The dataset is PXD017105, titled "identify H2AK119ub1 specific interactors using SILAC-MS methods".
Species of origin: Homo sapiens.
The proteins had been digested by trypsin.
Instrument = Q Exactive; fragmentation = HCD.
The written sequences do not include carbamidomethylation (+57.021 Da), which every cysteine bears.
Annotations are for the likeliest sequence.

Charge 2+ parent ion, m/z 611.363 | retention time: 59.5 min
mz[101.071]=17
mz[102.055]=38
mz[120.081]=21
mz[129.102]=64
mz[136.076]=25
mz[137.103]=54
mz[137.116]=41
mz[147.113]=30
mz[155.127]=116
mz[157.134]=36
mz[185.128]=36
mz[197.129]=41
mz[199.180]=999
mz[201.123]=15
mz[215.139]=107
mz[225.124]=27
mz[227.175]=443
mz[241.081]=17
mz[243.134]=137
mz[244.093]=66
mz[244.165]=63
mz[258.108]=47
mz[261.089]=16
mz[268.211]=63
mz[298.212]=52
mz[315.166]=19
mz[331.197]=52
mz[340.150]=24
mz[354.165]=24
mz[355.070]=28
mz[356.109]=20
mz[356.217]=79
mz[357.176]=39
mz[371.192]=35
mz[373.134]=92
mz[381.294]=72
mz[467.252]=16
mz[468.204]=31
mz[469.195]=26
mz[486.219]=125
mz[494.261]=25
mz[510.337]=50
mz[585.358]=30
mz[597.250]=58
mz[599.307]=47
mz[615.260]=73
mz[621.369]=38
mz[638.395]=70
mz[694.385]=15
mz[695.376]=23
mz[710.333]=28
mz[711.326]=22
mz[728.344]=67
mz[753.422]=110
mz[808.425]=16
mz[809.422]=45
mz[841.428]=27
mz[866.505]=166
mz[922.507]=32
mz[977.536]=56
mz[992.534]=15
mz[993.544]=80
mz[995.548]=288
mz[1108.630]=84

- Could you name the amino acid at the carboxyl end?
  Lysine, K.

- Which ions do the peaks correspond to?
  155.127  y1
268.211  y2
381.294  y3
510.337  y4
638.395  y5
753.422  y6
866.505  y7
995.548  y8
1108.630  y9
227.175  b2
356.217  b3
841.428  b7
137.116  y1-H2O
621.369  y5-NH3
977.536  y8-H2O
199.180  a2
215.139  LE-CO internal
225.124  LE-H2O internal
243.134  LE internal
244.093  DQ internal
258.108  QE internal
357.176  LDQ internal
371.192  QEL internal
373.134  DQE internal
486.219  ELDQ internal
101.071  imm(Q)
102.055  imm(E)

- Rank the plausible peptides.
    ILELDQELIK(+8.01) (99%)